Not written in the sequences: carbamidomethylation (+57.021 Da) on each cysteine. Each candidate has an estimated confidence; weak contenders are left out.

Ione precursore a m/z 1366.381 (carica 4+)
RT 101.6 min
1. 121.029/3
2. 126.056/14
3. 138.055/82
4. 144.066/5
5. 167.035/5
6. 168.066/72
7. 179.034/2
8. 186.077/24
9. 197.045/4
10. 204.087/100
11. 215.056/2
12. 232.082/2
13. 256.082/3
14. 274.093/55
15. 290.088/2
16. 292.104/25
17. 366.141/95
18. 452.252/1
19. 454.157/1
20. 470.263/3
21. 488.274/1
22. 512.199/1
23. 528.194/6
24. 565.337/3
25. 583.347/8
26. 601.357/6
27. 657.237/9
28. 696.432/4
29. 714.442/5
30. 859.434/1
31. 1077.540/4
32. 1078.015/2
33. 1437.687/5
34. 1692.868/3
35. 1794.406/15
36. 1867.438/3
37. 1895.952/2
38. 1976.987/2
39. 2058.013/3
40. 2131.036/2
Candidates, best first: unidentified
Precursor neutral mass: 5461.495 Da

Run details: The sample material stems from Homo sapiens. Sample details: strain: A375 melanoma cell line; material: cells; extract: streptavidin enrichment of biotinylated proteins. The protease here was trypsin. Recorded with HCD fragmentation (instrument: Q Exactive).